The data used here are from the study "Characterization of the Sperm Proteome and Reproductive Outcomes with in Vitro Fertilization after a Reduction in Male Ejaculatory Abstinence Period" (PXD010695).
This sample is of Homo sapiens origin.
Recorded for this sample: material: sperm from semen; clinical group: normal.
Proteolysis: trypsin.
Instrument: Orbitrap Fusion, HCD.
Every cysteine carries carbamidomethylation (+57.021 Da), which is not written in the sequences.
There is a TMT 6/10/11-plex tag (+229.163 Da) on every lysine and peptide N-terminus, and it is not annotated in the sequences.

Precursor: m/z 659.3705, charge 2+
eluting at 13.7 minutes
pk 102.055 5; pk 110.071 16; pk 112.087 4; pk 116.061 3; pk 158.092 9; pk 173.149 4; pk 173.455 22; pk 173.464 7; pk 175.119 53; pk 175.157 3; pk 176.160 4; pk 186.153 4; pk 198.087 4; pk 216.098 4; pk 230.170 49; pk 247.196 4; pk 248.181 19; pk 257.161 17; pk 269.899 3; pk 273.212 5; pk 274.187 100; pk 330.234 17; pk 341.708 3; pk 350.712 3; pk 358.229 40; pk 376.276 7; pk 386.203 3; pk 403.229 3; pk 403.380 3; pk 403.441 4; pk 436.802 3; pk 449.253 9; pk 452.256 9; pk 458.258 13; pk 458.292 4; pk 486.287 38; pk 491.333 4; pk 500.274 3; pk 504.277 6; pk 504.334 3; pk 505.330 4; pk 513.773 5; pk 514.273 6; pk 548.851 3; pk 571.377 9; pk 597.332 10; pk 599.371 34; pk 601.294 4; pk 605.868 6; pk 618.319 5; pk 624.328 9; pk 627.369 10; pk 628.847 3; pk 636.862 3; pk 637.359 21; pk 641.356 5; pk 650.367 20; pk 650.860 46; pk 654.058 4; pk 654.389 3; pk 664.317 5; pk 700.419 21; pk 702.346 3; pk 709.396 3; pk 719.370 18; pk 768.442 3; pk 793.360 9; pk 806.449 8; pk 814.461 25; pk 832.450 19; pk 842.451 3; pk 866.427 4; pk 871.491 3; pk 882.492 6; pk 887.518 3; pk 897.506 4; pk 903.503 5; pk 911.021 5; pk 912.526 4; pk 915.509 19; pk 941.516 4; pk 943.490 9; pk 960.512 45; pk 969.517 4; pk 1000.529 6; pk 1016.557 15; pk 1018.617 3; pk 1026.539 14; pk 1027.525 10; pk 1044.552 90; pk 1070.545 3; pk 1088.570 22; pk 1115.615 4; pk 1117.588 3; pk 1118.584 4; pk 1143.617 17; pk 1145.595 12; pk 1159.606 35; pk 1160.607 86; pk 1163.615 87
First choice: QQLTNTEVR
Match confidence: 99%
Modifications: only the fixed ones
Chemical formula: C52[13C]4H97N16[15N]O19
Matched intensity: 58%
Cleavages seen: 8 of 8
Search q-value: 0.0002
Protein: Dynamin-like GTPase OPA1, mitochondrial (OPA1, O60313)
Stretches of unproven order: none
Peaks accounted for: 274.19 [y2], 1044.55 [b7], 175.12 [y1], 230.17 [intact tag], 650.86 [p-NH3++], 960.51 [y8], 358.23 [b1], 486.29 [b2], 599.37 [b3], 814.46 [b5], 700.42 [b4], 650.37 [p-H2O++], 915.51 [b6], 832.45 [y7], 719.37 [y6], 1143.62 [b8], 330.23 [a1], 257.16 [y2-NH3], 1016.56 [a7], 1026.54 [b7-H2O], 1027.53 [b7-NH3], 571.38 [a3], 943.49 [y8-NH3], 158.09 [y1-NH3], 504.28 [y4], 618.32 [y5], 102.06 [imm E], 458.29 [a2], 216.10 [internal TN], 112.09 [imm R-NH3], 198.09 [internal TN-H2O], 601.29 [y5-NH3], 897.51 [b6-H2O], 386.20 [y3-NH3], 887.52 [a6], 403.23 [y3], 702.35 [y6-NH3]